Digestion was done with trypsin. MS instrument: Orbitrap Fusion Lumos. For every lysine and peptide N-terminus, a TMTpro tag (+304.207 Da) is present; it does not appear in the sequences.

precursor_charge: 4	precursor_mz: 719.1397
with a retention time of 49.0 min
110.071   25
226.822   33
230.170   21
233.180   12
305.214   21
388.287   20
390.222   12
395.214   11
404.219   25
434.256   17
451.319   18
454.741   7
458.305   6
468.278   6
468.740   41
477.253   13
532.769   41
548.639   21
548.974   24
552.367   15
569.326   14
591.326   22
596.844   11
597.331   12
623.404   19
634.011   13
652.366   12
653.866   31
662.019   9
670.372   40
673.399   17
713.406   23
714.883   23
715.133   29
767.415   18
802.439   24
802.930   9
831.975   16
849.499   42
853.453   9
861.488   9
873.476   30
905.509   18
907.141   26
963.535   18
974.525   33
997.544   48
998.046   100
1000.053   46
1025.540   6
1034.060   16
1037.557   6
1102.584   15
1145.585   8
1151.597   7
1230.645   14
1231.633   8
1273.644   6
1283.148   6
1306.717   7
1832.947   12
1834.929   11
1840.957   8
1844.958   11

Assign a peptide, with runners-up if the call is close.
YTTHEQFKQQTAESQAVIR
Match probability: 99%

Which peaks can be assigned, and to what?
458.305 (y4), 673.399 (y6), 802.439 (y7), 873.476 (y8), 974.525 (y9), 1102.584 (y10), 1230.645 (y11), 831.975 (y12++), 905.509 (y13++), 1034.060 (y15++), 468.278 (b1), 569.326 (b2), 670.372 (b3), 404.219 (b4++), 468.740 (b5++), 532.769 (b6++), 548.639 (b8+++), 591.326 (b9+++), 634.011 (b10+++), 1025.540 (y15-NH3++), 652.366 (b3-H2O), 395.214 (b4-H2O++), 714.883 (p-NH3++++), 110.071 (imm(H)), 305.214 (intact tag), 548.974 (b8+++ isotope), 715.133 (p-NH3++++ isotope)

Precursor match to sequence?
Compared with the calculated m/z (719.1405), the error amounts to -1.1 ppm.

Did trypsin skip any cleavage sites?
1 left uncut: after K8.